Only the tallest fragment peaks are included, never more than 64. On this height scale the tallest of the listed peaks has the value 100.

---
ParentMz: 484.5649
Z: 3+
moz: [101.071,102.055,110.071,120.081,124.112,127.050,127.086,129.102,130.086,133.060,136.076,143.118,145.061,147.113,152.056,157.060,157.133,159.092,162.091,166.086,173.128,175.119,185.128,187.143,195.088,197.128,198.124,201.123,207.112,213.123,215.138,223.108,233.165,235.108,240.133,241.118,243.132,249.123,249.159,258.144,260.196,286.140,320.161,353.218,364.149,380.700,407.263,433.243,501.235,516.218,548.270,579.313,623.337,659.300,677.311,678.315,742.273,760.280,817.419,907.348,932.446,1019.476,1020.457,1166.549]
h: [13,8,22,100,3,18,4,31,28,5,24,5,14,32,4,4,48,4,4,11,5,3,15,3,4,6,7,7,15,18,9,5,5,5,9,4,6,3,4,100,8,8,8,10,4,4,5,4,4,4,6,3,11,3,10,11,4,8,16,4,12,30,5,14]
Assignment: [+57.0215]-DLFSDGHSEFLK, 65%; alternatively D[+57.0215]LFSDGHSEFLK, 10%
Neutral mass: 1450.673 Da
Annotated peaks (best match): immonium F at 120.081, a2+ at 258.144, y1+ at 147.113, y1-H2O+ at 129.102, y9+ at 1019.476, y1-NH3+ at 130.086, immonium H at 110.071, y7+ at 817.419, internal-FS-CO at 207.112, y10+ at 1166.549, a1+ at 145.061, y8+ at 932.446, y5+ at 623.337, b2+ at 286.140, immonium E at 102.055, y2+ at 260.196, internal-FS at 235.108, y3+ at 407.263, internal-GH at 195.088, internal-SEF at 364.149, y9-H2O++ at 501.235, y6++ at 380.700

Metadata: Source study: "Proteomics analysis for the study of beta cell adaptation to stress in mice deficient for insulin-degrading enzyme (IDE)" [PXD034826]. The sample was sourced from Mus musculus. The sample: strain: NOD; material: pancreatic islets. Protein digestion was performed with trypsin. Recorded on timsTOF. The software merged each recognised isotope cluster into one peak at charge 1.